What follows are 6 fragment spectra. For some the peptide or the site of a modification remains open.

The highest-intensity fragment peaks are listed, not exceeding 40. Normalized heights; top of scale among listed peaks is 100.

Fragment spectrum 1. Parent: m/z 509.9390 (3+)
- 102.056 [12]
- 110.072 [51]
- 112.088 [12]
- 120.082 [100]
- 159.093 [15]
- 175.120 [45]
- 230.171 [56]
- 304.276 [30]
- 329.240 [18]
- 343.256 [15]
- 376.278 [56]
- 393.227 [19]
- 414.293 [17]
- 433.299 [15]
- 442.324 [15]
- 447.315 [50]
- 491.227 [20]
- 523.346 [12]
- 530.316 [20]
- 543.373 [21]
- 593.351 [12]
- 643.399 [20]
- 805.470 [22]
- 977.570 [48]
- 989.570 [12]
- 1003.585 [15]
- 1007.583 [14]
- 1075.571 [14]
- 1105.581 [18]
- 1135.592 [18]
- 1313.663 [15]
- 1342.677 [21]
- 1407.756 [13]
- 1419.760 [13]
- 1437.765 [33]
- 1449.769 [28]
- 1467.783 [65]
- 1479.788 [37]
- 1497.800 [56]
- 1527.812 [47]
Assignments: nothing assigned
Match: none found

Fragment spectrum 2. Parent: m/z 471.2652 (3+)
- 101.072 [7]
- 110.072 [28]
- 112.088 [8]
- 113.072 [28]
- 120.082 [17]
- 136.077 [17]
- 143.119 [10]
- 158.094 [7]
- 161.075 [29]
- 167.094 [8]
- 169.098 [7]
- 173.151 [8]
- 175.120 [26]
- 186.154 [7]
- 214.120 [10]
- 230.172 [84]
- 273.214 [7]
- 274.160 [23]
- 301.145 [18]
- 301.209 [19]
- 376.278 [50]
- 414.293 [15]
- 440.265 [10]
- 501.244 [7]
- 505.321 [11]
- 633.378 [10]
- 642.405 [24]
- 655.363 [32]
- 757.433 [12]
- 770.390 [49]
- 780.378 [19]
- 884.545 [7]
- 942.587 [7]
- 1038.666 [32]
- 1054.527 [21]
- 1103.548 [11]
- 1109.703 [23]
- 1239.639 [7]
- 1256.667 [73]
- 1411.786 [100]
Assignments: 376.278 [y1]; 505.321 [y2]; 633.378 [y3]; 770.390 [y4]; 301.209 [b1]; 414.293 [b2]; 642.405 [b4]; 273.214 [a1]; 1411.786 [p]; 101.072 [imm Q]; 230.172 [whole tag]
Match: (+229.16)-AIIDDQEK(+229.16) + a sodium ion in place of a proton (+21.982 Da) (site open) [0.90]
Protein match: Small ribosomal subunit protein uS14 (rpsN, Q0K632) | Species: Cupriavidus necator

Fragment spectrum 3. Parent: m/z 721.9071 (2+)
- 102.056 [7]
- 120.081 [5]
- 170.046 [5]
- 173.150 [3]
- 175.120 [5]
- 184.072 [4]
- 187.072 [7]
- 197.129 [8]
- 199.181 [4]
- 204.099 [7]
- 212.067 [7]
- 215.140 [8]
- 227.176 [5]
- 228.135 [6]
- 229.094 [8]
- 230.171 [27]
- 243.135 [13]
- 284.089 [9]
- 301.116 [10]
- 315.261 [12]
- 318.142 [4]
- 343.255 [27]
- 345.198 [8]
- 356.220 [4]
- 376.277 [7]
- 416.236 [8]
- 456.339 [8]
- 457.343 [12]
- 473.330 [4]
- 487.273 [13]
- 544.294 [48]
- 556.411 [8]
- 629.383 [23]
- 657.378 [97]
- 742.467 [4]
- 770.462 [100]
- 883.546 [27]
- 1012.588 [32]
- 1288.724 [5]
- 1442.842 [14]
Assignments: 204.099 [y2]; 318.142 [y3]; 345.198 [b1]; 416.236 [b2]; 487.273 [b3]; 544.294 [b4]; 657.378 [b5]; 770.462 [b6]; 883.546 [b7]; 1012.588 [b8]; 187.072 [y2-NH3]; 301.116 [y3-NH3]; 629.383 [a5]; 742.467 [a6]; 199.181 [int(IL-CO)]; 215.140 [int(LE-CO)]; 227.176 [int(IL)]; 228.135 [int(IN)]; 229.094 [int(NN)]; 243.135 [int(LE)]; 356.220 [int(LLE)]; 102.056 [imm E]; 230.171 [whole tag]
Match: (+229.16)-DAAGILLEINNA [0.99]
Precursor mass error: +1.2 ppm | Backbone bonds with an ion: 10 of 11 | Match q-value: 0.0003 | Residues whose order the peaks leave open: N11-A12

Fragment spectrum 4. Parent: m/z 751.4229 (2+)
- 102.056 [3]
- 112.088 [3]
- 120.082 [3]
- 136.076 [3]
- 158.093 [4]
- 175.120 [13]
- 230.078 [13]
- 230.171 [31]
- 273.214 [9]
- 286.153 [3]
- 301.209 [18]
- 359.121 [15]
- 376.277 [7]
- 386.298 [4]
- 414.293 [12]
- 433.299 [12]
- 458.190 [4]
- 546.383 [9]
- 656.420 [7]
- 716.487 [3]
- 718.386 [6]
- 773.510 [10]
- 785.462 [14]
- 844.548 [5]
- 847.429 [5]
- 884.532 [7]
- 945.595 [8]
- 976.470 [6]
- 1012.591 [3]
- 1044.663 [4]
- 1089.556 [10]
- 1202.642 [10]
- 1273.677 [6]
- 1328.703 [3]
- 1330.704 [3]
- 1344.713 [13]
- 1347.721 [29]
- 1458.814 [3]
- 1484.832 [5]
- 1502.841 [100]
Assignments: 376.277 [y1]; 433.299 [y2]; 546.383 [y3]; 716.487 [y5]; 773.510 [y6]; 844.548 [y7]; 945.595 [y8]; 1044.663 [y9]; 230.078 [b2]; 359.121 [b3]; 458.190 [b4]; 102.056 [imm E]; 230.171 [whole tag]
Match: NDEVVTAGGILGK(+229.16) [0.99]
Precursor mass error: -2.5 ppm | Backbone bonds with an ion: 10 of 12 | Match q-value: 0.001 | Protein match: Sec translocon accessory complex subunit YajC (yajC, Q0K732) | Species: Cupriavidus necator | Residues whose order the peaks leave open: N1-D2, G9-I10

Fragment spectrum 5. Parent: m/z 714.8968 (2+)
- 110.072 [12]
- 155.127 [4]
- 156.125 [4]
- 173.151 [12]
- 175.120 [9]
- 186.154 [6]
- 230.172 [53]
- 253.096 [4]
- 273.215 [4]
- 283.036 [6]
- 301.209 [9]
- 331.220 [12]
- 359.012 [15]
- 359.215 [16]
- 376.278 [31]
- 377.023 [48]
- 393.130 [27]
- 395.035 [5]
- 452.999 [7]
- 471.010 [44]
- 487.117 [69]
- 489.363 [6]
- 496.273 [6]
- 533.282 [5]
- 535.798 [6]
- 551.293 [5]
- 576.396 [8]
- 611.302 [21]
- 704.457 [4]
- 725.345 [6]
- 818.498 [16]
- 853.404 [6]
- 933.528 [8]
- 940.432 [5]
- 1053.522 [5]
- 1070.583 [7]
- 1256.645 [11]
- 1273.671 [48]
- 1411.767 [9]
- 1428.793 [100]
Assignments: 376.278 [y1]; 489.363 [y2]; 576.396 [y3]; 704.457 [y4]; 818.498 [y5]; 933.528 [y6]; 1070.583 [y7]; 535.798 [y7²⁺]; 359.215 [b1]; 496.273 [b2]; 611.302 [b3]; 725.345 [b4]; 853.404 [b5]; 940.432 [b6]; 1053.522 [b7]; 331.220 [a1]; 1428.793 [p]; 110.072 [imm H]; 230.172 [whole tag]
Match: (+229.16)-EHDNQSIK(+229.16) [0.99]
Precursor mass error: +1.1 ppm | Backbone bonds with an ion: 7 of 7 | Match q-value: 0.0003 | Protein match: Electron transfer flavoprotein subunit alpha (fixB, Q0KDF9) | Species: Cupriavidus necator | Residues whose order the peaks leave open: none

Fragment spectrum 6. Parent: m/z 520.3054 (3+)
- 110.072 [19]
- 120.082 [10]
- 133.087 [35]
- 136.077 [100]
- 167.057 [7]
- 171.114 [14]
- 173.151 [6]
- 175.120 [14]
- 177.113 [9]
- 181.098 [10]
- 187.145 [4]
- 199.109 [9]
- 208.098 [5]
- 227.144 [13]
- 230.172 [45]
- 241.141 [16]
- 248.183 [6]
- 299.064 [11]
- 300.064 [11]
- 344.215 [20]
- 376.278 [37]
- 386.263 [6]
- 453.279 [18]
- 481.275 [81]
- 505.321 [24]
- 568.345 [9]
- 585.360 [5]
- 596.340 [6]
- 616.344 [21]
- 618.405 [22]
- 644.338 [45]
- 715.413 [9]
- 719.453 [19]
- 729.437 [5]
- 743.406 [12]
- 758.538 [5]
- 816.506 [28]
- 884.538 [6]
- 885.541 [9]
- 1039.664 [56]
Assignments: 376.278 [y1]; 505.321 [y2]; 618.405 [y3]; 719.453 [y4]; 816.506 [y5]; 344.215 [b1]; 481.275 [b2]; 241.141 [b2²⁺]; 644.338 [b3]; 743.406 [b4]; 453.279 [a2]; 616.344 [a3]; 715.413 [a4]; 171.114 [int(PT-CO)]; 181.098 [int(PT-H2O)]; 199.109 [int(PT)]; 110.072 [imm H]; 136.077 [imm Y]; 230.172 [whole tag]
Match: (+229.16)-NHYVPTLEK(+229.16) [0.99]
Precursor mass error: +1.5 ppm | Backbone bonds with an ion: 8 of 8 | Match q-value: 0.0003 | Protein match: CTP synthase (pyrG, Q0KCE5) | Species: Cupriavidus necator | Residues whose order the peaks leave open: none

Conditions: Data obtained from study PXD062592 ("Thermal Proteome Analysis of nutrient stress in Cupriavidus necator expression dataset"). Taxonomy: Cupriavidus necator H16. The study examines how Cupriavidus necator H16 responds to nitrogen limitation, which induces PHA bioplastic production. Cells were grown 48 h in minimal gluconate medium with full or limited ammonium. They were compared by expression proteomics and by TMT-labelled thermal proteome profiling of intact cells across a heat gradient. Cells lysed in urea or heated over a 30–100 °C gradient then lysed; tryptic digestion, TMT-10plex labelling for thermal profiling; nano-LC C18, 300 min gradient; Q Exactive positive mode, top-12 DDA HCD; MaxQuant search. Proteins were digested with trypsin. Spectra were acquired on Q Exactive. Charge deconvolution was applied to those fragments whose charge was readable.